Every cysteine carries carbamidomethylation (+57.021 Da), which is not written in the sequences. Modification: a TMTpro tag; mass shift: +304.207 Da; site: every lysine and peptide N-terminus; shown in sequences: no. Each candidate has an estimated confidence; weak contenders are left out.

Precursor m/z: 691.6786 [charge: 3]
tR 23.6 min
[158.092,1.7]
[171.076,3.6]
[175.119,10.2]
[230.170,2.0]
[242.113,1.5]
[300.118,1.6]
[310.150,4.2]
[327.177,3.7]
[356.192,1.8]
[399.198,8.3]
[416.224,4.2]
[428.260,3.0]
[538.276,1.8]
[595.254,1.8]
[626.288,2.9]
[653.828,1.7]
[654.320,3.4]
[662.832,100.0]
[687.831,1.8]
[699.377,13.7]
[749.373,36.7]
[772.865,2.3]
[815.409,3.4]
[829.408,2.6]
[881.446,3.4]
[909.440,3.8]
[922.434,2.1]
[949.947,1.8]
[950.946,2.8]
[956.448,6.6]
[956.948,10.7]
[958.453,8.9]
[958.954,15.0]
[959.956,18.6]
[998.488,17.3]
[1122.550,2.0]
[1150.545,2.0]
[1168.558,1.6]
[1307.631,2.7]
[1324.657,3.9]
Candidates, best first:
  GSQGDP[Oxidation]GRP[Oxidation]GEP[Oxidation]GLP[Oxidation]GAR, 40%
  other, 60%
Precursor neutral mass: 2072.014 Da
Fragment matches: {"y1": 175.119, "y4": 416.224, "y7": 699.377, "y10": 998.488, "y13": 1324.657, "y13^2": 662.832, "b5": 749.373, "b8^2": 538.276, "b11^2": 687.831, "b13^2": 772.865, "b14^2": 829.408, "y1-NH3": 158.092, "y4-NH3": 399.198, "y13-NH3": 1307.631, "y13-H2O^2": 653.828, "y13-NH3^2": 654.320, "internal-P[Oxidation]G": 171.076, "internal-P[Oxidation]GA": 242.113, "internal-P[Oxidation]GE": 300.118, "internal-P[Oxidation]GR": 327.177, "internal-P[Oxidation]GRP[Oxidation]GE": 626.288}

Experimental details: Species: Homo sapiens. Proteins were proteolysed with trypsin. Precursors were fragmented using HCD; instrument: Orbitrap Exploris 480.